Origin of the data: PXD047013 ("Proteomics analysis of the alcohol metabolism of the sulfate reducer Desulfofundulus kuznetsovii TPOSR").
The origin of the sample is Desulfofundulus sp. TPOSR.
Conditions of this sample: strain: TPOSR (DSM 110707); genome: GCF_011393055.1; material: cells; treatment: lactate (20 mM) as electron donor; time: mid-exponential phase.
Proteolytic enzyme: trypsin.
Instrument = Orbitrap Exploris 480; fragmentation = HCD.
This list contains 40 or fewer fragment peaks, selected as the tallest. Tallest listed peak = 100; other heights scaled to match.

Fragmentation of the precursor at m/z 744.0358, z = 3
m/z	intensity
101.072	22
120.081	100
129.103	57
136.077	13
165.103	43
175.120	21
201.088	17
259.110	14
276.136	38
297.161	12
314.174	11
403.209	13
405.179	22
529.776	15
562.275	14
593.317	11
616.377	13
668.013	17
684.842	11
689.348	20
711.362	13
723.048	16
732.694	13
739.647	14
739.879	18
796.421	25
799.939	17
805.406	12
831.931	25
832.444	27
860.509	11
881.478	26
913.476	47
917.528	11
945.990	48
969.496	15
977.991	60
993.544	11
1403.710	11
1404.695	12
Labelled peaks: 101.072 [imm(Q)], 120.081 [imm(F)], 136.077 [imm(Y)], 175.120 [y1+], 259.110 [b2-NH3+], 276.136 [b2+], 297.161 [y4++], 403.209 [y6++], 405.179 [b3+], 593.317 [y4+], 739.879 [y12++], 796.421 [y13++], 799.939 [y14-CH4SO++], 805.406 [y6+], 831.931 [y14++], 913.476 [y15++], 945.990 [y16-CH4SO++], 977.991 [y16++], 993.544 [b8+]
Candidate sequences:
* FQEYALKLDM(ox)GLPDDFRR (confidence 90%)
Mods: oxidation on M10
Elemental formula: C100H152N26O30S
Precursor error: -1.5 ppm
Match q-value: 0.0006
Measured neutral mass: 2229.086 Da